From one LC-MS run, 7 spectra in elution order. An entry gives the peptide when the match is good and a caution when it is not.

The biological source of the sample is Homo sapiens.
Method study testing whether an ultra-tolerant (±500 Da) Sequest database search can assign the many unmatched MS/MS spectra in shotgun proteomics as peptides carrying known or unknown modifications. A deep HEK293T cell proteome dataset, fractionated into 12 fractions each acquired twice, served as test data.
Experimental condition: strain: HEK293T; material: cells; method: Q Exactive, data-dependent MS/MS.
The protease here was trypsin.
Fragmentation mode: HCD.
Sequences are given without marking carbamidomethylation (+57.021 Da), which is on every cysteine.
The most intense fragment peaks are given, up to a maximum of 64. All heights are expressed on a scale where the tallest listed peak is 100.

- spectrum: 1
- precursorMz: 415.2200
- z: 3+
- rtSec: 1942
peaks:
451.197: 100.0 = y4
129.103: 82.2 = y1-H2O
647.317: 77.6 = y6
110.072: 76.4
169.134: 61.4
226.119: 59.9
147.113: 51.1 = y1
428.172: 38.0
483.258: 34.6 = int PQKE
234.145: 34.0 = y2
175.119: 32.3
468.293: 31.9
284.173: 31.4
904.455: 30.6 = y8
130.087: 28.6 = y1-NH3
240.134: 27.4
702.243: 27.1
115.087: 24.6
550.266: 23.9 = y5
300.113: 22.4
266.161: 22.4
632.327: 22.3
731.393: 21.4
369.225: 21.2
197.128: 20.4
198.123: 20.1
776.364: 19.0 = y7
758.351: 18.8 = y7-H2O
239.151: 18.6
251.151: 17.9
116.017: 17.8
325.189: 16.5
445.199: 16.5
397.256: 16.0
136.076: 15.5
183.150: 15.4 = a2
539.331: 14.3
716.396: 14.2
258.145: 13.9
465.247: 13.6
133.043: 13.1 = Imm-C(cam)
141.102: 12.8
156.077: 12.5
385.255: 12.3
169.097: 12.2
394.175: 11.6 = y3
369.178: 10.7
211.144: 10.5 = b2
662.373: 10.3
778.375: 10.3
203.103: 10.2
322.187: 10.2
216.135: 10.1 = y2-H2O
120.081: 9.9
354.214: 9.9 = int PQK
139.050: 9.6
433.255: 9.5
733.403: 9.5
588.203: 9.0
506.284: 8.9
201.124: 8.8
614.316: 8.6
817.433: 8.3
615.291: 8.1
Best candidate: LPQKEPVGCSK selected as M+1
Probability: 70%
Could also be: LPQ(deam)KEPVGCSK (20%)
From protein: NHS-like protein 3 (NHSL3, Q9P206)

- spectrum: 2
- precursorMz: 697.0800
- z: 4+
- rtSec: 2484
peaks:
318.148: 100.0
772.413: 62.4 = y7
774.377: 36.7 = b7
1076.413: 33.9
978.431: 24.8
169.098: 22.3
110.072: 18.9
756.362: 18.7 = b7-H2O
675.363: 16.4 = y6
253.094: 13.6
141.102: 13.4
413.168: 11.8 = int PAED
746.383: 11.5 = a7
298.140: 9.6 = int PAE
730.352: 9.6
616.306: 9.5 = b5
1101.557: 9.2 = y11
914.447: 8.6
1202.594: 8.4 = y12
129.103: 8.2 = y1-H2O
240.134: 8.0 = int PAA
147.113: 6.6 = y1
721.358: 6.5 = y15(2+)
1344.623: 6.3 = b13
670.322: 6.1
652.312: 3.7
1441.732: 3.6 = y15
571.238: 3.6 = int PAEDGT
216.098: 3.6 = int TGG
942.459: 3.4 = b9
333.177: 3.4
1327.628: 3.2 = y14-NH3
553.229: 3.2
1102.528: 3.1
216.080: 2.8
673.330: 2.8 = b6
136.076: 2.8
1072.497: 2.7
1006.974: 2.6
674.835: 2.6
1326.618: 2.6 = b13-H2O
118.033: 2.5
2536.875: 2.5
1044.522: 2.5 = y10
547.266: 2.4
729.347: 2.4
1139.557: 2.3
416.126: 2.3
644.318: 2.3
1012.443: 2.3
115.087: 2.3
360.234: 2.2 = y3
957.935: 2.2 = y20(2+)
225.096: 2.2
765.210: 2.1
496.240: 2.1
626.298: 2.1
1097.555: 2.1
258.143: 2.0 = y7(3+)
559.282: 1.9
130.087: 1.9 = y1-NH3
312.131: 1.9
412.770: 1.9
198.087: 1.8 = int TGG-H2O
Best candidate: RKSEDGTPAEDGTPAATGGSQPPSMGRK
Probability: 90%
Could also be: none found
Modified residues: none
From protein: Myb-binding protein 1A (MYBBP1A, Q9BQG0)

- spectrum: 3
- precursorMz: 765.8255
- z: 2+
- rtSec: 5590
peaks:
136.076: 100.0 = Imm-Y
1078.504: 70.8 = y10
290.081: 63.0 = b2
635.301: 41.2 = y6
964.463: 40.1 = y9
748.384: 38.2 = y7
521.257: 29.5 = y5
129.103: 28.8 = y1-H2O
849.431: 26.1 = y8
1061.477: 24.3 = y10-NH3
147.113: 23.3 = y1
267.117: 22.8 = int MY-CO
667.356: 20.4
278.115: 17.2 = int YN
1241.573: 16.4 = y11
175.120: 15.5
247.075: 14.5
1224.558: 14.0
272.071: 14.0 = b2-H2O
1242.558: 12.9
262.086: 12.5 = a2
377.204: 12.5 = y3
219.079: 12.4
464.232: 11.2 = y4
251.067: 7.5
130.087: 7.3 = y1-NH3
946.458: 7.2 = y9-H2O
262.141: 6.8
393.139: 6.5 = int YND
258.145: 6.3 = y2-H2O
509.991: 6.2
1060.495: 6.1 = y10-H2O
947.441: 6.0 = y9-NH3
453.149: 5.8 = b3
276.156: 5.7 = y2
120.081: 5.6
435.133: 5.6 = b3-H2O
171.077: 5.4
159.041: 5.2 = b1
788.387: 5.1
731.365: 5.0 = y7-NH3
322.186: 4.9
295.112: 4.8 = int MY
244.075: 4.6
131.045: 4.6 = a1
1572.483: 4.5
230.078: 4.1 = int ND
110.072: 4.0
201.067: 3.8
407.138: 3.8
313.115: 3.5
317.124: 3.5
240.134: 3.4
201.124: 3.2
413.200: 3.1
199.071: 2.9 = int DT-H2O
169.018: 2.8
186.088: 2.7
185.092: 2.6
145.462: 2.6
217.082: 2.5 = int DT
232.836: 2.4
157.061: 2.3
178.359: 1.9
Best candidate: (carb)-DMYNDTLNGSTEK
Probability: 99%
Could also be: none found
Modified residues: carbamylation on the N-terminus
From protein: KH domain-containing RNA-binding protein QKI (QKI, Q96PU8)

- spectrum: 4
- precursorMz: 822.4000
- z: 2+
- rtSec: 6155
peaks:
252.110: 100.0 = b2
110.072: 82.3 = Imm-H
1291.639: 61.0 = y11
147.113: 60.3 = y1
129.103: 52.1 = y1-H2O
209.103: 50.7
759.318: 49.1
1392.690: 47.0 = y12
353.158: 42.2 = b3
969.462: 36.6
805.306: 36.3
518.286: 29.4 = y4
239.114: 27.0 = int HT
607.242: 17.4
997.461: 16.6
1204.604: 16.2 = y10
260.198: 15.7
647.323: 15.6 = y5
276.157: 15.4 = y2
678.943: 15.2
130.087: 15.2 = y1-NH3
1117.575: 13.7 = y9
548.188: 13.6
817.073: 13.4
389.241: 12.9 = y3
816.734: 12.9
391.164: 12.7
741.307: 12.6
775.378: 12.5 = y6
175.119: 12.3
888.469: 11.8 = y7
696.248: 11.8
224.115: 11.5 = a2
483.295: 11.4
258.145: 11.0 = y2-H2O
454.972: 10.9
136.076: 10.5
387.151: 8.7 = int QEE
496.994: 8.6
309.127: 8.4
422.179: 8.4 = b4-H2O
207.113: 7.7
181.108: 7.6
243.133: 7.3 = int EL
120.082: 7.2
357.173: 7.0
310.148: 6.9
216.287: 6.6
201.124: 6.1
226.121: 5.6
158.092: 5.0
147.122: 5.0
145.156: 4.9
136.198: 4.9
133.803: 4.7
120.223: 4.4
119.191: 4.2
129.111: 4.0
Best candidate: (carb)-AHTSSTQLQEELEK
Probability: 99%
Could also be: none found
Modified residues: carbamylation on the N-terminus
From protein: SEC23-interacting protein (SEC23IP, Q9Y6Y8)

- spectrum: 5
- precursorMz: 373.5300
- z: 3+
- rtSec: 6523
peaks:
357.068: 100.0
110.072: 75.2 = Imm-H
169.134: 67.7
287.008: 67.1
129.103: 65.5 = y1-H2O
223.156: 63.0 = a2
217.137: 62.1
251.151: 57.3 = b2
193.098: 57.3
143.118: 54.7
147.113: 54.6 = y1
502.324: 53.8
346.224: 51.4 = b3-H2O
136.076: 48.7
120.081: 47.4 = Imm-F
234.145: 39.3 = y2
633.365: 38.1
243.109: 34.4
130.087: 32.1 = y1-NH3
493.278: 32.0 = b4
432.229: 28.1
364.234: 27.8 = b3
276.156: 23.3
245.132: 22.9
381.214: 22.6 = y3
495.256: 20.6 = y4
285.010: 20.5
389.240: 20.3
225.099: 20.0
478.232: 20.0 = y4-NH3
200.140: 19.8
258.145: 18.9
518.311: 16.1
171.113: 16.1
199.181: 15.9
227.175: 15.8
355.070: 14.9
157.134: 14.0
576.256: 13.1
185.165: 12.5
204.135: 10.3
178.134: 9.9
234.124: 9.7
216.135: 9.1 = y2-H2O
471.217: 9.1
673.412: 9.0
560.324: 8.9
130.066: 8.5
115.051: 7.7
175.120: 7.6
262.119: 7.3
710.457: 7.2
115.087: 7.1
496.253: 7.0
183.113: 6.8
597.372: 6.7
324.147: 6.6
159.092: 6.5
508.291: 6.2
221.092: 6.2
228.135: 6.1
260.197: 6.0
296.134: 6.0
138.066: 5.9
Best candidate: HILEMNFSK
Probability: 90%
Could also be: none found
Modified residues: none
From protein: Protein Wiz (WIZ, O95785)

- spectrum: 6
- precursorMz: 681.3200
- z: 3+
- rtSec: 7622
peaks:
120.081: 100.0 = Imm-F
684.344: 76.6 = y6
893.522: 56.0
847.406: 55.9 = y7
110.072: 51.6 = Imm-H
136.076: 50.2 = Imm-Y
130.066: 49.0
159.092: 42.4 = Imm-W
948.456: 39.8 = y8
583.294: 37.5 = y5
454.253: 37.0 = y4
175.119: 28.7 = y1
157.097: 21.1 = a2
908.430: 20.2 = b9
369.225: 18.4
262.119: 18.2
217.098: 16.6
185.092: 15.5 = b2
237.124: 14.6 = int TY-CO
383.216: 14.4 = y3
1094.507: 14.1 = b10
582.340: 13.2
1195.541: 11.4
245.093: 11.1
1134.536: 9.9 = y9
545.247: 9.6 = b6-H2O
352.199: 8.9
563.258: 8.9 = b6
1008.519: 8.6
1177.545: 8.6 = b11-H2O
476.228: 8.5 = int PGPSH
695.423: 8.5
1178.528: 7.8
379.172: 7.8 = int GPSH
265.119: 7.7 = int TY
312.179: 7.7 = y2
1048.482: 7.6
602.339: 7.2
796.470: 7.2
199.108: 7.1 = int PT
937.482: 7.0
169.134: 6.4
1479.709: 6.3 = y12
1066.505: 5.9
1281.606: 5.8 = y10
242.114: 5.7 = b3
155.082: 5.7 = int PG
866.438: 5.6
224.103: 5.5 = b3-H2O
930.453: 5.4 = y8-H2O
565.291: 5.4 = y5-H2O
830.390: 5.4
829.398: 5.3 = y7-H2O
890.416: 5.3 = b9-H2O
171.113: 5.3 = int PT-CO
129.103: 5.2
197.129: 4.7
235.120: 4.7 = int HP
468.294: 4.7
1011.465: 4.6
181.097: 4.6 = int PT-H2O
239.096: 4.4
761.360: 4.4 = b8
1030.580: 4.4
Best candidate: SPGPSHPTFWTYTEAAHR
Probability: 90%
Could also be: none found
Modified residues: none
From protein: Helicase SRCAP (SRCAP, Q6ZRS2)

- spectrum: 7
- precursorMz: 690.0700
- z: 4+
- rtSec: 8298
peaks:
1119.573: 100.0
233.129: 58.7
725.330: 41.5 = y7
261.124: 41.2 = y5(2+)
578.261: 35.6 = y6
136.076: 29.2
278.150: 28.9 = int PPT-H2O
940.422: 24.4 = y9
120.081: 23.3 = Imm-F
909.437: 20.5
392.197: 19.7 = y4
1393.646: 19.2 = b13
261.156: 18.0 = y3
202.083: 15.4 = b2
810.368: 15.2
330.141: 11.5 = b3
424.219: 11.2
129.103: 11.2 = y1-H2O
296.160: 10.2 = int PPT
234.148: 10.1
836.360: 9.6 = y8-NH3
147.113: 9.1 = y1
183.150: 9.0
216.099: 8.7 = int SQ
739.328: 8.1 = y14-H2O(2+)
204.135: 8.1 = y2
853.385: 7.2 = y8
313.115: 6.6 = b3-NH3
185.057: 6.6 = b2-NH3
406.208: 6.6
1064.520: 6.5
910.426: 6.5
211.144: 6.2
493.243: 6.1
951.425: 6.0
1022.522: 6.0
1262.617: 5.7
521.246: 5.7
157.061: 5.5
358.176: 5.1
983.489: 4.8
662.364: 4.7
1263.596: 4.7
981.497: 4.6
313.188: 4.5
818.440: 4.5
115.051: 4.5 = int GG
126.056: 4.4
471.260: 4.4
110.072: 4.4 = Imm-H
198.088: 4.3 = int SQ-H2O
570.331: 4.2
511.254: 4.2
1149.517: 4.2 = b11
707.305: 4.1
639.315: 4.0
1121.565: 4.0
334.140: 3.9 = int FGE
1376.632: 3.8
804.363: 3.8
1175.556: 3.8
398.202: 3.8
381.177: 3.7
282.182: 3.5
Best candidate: SNQLFNGHGGHIMPPTQ(deam)SQFGEMGGK
Probability: 90%
Could also be: none found
Modified residues: deamidation on Q17
From protein: Eukaryotic translation initiation factor 4 gamma 2 (EIF4G2, P78344)